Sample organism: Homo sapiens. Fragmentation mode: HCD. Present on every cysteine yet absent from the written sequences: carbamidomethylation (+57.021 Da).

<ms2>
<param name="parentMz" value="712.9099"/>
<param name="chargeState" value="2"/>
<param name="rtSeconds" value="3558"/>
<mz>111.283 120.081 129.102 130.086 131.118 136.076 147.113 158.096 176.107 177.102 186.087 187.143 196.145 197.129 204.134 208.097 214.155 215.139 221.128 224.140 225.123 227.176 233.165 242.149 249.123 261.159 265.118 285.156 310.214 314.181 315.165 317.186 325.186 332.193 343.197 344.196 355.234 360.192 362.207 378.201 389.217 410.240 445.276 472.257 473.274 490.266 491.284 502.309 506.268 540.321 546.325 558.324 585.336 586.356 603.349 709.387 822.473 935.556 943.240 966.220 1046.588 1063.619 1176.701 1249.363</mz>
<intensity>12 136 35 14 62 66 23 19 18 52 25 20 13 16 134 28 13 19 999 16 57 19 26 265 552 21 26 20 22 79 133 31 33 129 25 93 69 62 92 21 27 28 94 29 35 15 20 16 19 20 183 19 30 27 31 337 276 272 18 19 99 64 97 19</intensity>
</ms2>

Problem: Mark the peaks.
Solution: 147.11 = y1; 204.13 = y2; 332.19 = y3; 445.28 = y4; 546.33 = y5; 709.39 = y6; 822.47 = y7; 935.56 = y8; 1063.62 = y9; 1176.70 = y10; 249.12 = b2; 362.21 = b3; 490.27 = b4; 603.35 = b5; 129.10 = y1-H2O; 130.09 = y1-NH3; 314.18 = y3-H2O; 315.17 = y3-NH3; 1046.59 = y9-NH3; 344.20 = b3-H2O; 472.26 = b4-H2O; 585.34 = b5-H2O; 221.13 = a2; 186.09 = internal QG; 187.14 = internal TL-CO; 197.13 = internal TL-H2O; 214.16 = internal LQ-CO; 215.14 = internal TL; 227.18 = internal LL; 233.17 = internal FL-CO; 242.15 = internal LQ; 261.16 = internal FL; 265.12 = internal YT; 325.19 = internal TLQ-H2O; 343.20 = internal TLQ; 355.23 = internal LQL; 360.19 = internal LYT-H2O; 378.20 = internal LYT; 389.22 = internal FLQ; 491.28 = internal LLYT; 120.08 = immonium F; 136.08 = immonium Y

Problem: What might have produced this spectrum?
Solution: TFLQLLYTLQGK
Conf.: 99%